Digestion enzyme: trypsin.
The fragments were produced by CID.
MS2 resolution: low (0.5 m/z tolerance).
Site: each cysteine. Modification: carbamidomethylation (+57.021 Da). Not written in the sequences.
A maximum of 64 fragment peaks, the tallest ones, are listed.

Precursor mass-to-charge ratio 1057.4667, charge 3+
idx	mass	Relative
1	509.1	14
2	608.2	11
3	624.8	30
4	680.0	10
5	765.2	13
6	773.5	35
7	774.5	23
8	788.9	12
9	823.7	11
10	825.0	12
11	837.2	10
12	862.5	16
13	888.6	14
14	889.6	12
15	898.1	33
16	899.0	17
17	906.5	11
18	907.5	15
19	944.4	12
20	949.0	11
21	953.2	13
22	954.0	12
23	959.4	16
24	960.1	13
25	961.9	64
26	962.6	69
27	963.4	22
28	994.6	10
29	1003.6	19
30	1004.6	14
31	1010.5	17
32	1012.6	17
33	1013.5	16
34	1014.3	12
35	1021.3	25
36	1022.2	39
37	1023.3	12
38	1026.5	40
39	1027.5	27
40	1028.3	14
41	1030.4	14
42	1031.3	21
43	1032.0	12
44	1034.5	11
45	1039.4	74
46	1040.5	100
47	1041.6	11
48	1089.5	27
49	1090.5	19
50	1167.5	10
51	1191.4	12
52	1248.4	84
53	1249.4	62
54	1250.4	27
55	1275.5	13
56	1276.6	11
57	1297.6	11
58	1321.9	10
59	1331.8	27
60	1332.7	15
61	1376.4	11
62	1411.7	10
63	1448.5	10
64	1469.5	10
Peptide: SHQIIGESAEDVEAEQAQPANEDNVCDSK
Certainty: 0.90
Close rivals: none in contention
Mods: only the fixed ones
Chemical formula: C127H200N38O55S
Monoisotopic mass: 3169.3742 Da
Error: +1.3 ppm
Bond coverage: 11 of 28
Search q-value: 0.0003
Residues whose order the peaks leave open: S1-E7, S8-E13, A14-Q16, A20-E22, D23-N24, S28-K29
Fragment annotation:
  509.1 y4
  608.2 y5
  765.2 b7
  837.2 y7
  862.5 b16²⁺
  888.6 y16²⁺
  898.1 b17²⁺
  906.5 b9-NH3
  953.2 y17²⁺ or b18-H2O²⁺
  961.9 b18²⁺
  1010.5 b19²⁺
  1034.5 b10-H2O
  1167.5 b11 or b22²⁺
  1248.4 y11
  1249.4 y11+i
  1331.8 b25²⁺
  1376.4 y12
  1411.7 b26²⁺
  1469.5 b27²⁺